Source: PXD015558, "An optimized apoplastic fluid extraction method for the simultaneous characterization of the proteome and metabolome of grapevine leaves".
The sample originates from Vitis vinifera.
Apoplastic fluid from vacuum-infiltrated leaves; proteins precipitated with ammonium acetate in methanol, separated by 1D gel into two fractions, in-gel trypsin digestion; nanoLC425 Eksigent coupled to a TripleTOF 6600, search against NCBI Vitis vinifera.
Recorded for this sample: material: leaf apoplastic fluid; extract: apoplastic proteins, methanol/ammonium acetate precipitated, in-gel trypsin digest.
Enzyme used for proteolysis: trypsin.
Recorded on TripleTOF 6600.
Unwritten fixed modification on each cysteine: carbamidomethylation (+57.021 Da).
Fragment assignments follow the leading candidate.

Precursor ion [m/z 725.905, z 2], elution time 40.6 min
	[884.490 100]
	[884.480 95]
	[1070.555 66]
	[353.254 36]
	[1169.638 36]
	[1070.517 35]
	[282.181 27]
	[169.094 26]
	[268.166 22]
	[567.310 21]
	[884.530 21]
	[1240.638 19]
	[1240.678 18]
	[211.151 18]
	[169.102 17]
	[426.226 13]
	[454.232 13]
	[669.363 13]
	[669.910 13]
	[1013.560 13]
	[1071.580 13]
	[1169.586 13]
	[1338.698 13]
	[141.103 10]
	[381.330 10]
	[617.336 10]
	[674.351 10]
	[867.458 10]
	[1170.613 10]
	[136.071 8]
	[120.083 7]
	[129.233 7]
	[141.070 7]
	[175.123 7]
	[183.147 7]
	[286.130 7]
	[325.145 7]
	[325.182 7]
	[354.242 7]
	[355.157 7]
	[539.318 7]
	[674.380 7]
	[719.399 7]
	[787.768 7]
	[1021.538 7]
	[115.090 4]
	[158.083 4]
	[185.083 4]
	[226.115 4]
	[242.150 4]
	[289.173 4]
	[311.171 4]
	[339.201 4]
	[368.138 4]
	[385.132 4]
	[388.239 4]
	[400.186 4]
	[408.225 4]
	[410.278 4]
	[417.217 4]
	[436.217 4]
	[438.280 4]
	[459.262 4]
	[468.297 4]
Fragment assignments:
* 141.103 = internal PA-CO
* 169.094 = internal PA
* 175.123 = y(1)
* 183.147 = a(2)
* 211.151 = b(2)
* 242.150 = internal LQ
* 268.166 = internal PAV
* 282.181 = b(3)
* 289.173 = y(3)
* 325.182 = internal PAVG
* 400.186 = y(4)-NH3
* 410.278 = a(5)
* 417.217 = y(4)
* 438.280 = b(5)
* 454.232 = internal PAVGE
* 539.318 = a(6)
* 567.310 = b(6)
* 617.336 = y(6)
* 669.363 = y(14)^2+
* 674.351 = y(7)
* 867.458 = y(9)-NH3
* 884.490 = y(9)
* 1013.560 = y(10)
* 1070.555 = y(11)
* 1169.638 = y(12)
* 1240.678 = y(13)
Peptide: LPAVGEPLGSLQGGR
Confidence in the match: 99%
PTMs: none; Formula: C63H107N19O20; Share of listed intensity explained: 51%; Precursor neutral mass: 1449.795 Da; Order taken from the database: P7-L8, S10-L11